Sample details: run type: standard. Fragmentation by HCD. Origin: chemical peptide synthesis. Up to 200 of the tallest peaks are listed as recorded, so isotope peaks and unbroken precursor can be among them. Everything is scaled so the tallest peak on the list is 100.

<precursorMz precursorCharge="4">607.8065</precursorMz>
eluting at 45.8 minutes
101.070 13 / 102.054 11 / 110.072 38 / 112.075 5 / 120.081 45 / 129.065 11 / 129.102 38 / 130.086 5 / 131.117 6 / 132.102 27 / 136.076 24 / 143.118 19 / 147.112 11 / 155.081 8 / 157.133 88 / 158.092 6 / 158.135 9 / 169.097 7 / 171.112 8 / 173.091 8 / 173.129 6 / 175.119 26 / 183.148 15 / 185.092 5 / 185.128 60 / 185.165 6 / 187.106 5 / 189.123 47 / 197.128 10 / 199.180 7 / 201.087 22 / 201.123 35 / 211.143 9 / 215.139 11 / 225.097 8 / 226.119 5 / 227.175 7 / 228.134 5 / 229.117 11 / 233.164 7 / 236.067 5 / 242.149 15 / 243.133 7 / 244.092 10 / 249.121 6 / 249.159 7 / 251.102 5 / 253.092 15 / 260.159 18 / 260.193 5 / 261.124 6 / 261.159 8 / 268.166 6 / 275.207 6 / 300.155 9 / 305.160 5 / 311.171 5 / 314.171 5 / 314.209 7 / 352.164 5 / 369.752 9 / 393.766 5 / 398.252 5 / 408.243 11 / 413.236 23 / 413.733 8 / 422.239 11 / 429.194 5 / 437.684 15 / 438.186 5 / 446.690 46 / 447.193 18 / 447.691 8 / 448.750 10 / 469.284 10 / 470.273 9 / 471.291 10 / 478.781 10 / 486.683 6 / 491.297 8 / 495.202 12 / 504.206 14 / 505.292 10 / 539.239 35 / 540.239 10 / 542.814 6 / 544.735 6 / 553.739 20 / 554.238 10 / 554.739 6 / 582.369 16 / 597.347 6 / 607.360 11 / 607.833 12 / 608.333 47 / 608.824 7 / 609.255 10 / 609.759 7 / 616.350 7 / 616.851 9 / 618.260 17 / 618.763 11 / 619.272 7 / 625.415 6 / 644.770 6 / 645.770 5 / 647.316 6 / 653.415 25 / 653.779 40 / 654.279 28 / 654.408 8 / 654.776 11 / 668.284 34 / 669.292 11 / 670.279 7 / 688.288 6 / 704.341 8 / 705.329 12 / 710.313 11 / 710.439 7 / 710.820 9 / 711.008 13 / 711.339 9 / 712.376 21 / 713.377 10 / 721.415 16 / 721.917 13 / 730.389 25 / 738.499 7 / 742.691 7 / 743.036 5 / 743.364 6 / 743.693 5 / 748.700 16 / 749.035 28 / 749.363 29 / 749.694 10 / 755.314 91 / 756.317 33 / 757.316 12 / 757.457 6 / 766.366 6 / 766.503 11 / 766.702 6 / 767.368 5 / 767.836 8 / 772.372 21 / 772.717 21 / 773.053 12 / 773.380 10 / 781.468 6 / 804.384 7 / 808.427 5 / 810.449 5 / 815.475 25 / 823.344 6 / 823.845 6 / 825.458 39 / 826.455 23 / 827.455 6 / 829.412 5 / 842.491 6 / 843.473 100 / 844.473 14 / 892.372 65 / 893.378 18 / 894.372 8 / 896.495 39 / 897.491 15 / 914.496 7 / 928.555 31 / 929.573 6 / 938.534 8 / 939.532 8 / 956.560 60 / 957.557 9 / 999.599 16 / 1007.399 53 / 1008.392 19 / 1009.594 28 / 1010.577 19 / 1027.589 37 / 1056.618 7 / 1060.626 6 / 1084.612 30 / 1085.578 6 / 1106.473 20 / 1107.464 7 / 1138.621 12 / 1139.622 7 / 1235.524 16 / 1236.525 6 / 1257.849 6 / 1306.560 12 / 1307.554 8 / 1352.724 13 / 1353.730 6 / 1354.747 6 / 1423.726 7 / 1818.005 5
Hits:
1) LALQRALQDIAEVDHSEGC[+57.0215]FR	very high
Error: +0.2 ppm; Backbone bonds with an ion: 17 of 20; Order not fixed by the main ion series: Q4-R5, G18-F20
Peak assignments: [(101.070, "immonium Q"), (102.054, "immonium E"), (110.072, "immonium H"), (120.081, "immonium F"), (157.133, "a2"), (158.092, "y1-NH3"), (158.135, "a2 M+1"), (173.091, "internal AE-CO"), (175.119, "y1"), (185.128, "b2"), (201.087, "internal AE"), (201.123, "internal DI-CO"), (225.097, "internal HS"), (229.117, "internal DI"), (242.149, "internal LQ"), (244.092, "internal QD"), (253.092, "internal DH"), (300.155, "internal DIA"), (305.160, "y2-NH3"), (314.171, "internal IAE"), (352.164, "internal VDH"), (398.252, "internal LQR"), (437.684, "y7-H2O++"), (438.186, "y7-H2O++ M+1"), (446.690, "y7++"), (447.193, "y7++ M+1"), (447.691, "y7++ M+2"), (495.202, "y8-H2O++"), (504.206, "y8++"), (505.292, "b9++"), (539.239, "y4"), (540.239, "y4 M+1"), (544.735, "y9-H2O++"), (553.739, "y9++"), (554.238, "y9++ M+1"), (554.739, "y9++ M+2"), (582.369, "b5"), (597.347, "b11++"), (618.260, "y10++"), (618.763, "y10++ M+1"), (625.415, "a6"), (644.770, "y11-H2O++"), (653.415, "b6"), (653.779, "y11++"), (654.279, "y11++ M+1"), (654.776, "y11++ M+2"), (668.284, "y5"), (669.292, "y5 M+1"), (710.313, "y12++"), (710.820, "y12++ M+1"), (711.008, "y18+++"), (711.339, "y18+++ M+1"), (738.499, "a7"), (748.700, "y19+++"), (749.035, "y19+++ M+1"), (749.363, "y19+++ M+2"), (749.694, "y19+++ M+3"), (755.314, "y6"), (756.317, "y6 M+1"), (757.316, "y6 M+2"), (766.503, "b7"), (767.836, "y13++"), (772.372, "y20+++"), (823.344, "y14-NH3++"), (823.845, "y14-NH3++ M+1"), (892.372, "y7"), (893.378, "y7 M+1"), (1007.399, "y8"), (1009.594, "b9"), (1106.473, "y9"), (1235.524, "y10"), (1236.525, "y10 M+1"), (1306.560, "y11"), (1307.554, "y11 M+1")]